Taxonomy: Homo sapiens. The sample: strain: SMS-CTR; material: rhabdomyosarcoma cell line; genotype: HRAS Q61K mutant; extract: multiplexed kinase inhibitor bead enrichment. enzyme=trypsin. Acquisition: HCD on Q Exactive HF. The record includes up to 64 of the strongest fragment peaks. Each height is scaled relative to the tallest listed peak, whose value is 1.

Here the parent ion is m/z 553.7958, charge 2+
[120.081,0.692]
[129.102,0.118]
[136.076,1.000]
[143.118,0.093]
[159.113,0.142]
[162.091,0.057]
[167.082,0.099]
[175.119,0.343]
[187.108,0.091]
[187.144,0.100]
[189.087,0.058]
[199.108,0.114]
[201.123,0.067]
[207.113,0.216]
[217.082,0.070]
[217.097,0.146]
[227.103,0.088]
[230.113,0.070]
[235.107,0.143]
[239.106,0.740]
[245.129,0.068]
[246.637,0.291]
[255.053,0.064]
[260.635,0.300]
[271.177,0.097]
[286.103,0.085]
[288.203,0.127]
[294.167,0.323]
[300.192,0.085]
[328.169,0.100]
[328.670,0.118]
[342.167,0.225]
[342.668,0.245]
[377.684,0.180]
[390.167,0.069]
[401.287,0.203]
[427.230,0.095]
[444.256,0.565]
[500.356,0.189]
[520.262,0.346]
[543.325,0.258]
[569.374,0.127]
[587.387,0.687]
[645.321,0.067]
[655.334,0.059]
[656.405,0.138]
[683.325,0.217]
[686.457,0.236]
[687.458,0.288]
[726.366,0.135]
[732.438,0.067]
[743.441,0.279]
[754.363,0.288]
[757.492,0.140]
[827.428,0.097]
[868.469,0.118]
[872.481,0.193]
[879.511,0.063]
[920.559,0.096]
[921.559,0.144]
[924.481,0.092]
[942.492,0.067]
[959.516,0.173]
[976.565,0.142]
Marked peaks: {"y1 +R": 175.119, "y4 +PTA": 444.256, "y5 +V": 543.325, "y6 +L": 656.405, "y7 +S": 743.441, "y8 +E": 872.481, "y9 +S": 959.516, "b2 +FS": 235.107, "y4-NH3": 427.230, "y9-NH3": 942.492, "b2-H2O": 217.097, "b6-H2O": 645.321, "a2": 207.113, "SLV internal": 300.192, "imm(F)": 120.081}
Possible identities:
- FSESLVPTAR - confident, 99%
PTMs: none
Molecular formula: C49H79N13O16
Theoretical neutral mass: 1105.5768 Da
Precursor error: +0.2 ppm
Matched intensity: 28%
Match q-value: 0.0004
Termini: one end was not made by the enzyme
Residues whose order the peaks leave open: P7-A9